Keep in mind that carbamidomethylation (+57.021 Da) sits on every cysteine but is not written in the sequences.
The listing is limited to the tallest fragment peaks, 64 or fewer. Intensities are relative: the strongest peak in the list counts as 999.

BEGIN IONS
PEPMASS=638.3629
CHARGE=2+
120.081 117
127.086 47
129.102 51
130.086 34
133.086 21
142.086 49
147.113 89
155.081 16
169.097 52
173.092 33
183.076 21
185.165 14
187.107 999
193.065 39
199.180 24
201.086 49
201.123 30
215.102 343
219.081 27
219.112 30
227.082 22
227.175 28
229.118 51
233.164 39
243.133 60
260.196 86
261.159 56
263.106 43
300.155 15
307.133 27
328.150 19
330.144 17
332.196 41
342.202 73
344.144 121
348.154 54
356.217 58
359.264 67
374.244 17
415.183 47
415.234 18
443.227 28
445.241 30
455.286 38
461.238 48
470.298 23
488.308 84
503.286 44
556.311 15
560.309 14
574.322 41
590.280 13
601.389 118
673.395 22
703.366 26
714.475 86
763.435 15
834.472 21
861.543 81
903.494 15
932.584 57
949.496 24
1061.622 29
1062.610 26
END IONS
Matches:
1. DVEAFIIEVLK (99%)
Modifications: none; Elemental formula: C60H98N12O18; Bonds covered: 9 of 10; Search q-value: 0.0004; Measured neutral mass: 1274.711 Da
Peak annotations:
120.08 → immonium F
129.10 → y1-H2O
130.09 → y1-NH3
147.11 → y1
173.09 → internal-EA-CO
183.08 → internal-EA-H2O
187.11 → a2
199.18 → internal-II-CO
201.09 → internal-EA
201.12 → internal-VE-CO
215.10 → b2
219.11 → internal-AF
227.18 → internal-II
229.12 → internal-VE
233.16 → internal-FI-CO
243.13 → internal-IE
260.20 → y2
261.16 → internal-FI
300.16 → internal-VEA
330.14 → internal-EAF-H2O
332.20 → internal-AFI
342.20 → internal-IEV
344.14 → b3
348.15 → internal-EAF
356.22 → internal-IIE
359.26 → y3
374.24 → internal-FII
415.18 → b4
455.29 → internal-IIEV
461.24 → internal-EAFI
470.30 → y4-H2O
488.31 → y4
503.29 → internal-FIIE
601.39 → y5
714.48 → y6
861.54 → y7
932.58 → y8
1061.62 → y9

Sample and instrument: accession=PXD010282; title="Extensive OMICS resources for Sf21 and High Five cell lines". The study's record names Spodoptera frugiperda and Trichoplusia ni. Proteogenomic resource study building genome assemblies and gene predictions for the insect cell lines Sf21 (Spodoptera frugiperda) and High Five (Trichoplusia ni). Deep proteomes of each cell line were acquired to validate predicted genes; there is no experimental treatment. Conditions of this sample: strain: Sf21; material: cells; extract: tryptic peptides, high pH reversed-phase prefractionated; method: MaxQuant Andromeda peak list, HCD FTMS. Enzyme used for proteolysis: trypsin. Peaks come from MaxQuant's processed lists, in which most multiply charged fragments are given as 1+.